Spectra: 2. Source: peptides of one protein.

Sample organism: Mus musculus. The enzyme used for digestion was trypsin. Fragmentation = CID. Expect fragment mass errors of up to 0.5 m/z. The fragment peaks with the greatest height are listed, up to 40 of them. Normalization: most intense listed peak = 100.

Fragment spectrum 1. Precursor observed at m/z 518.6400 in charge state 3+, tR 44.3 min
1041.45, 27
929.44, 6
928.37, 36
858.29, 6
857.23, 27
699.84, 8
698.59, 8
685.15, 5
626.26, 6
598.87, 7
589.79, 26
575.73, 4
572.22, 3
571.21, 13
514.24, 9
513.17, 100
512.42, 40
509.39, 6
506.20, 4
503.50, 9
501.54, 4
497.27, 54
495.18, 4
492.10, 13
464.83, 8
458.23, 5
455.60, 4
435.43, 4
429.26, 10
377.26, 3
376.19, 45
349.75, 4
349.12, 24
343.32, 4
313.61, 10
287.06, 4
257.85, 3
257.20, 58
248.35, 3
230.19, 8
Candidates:
1. (+229.16)-DIINGDAIHK(+229.16), high, 99%
Annotation: 257.20 y2++; 313.61 y3++; 349.12 y4++; 376.19 y1; 377.26 y1 13C; 429.26 b6++; 455.60 b7-H2O++; 458.23 b2; 464.83 b7++; 492.10 y7++; 495.18 y2-H2O; 513.17 y2; 514.24 y2 13C; 571.21 b3; 572.22 b3 13C; 589.79 b9++; 626.26 y3; 685.15 b4; 857.23 b6; 858.29 b6 13C; 928.37 b7; 929.44 b7 13C; 1041.45 b8

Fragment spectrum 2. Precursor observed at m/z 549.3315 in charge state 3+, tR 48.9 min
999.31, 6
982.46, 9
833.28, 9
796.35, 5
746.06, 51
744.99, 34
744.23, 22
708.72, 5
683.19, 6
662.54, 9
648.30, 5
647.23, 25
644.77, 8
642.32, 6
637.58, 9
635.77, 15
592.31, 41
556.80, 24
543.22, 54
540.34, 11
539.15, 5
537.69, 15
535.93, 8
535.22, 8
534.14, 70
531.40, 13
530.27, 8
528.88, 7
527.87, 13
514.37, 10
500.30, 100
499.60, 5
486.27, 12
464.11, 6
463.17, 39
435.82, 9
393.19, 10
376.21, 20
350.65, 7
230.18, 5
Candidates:
1. (+229.16)-RWQIGEIASK(+229.16), high, 99%
Annotation: 350.65 b3++; 376.21 y1; 435.82 b5++; 463.17 y2; 464.11 y2 13C; 500.30 b6++; 534.14 y3; 535.22 y3 13C; 537.69 y8++; 543.22 p-H2O+++; 556.80 b7++; 592.31 b8++; 635.77 b9++; 647.23 y4; 648.30 y4 13C; 683.19 b3-NH3; 796.35 b4-NH3; 833.28 y6; 999.31 b6

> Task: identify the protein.
Protein SCAI (Scai, Q8C8N2).

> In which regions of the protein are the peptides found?
RWQIGEIASK (120-129), DIINGDAIHK (396-405).

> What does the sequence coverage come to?
The coverage comes to 20 of 606 residues, or 3%.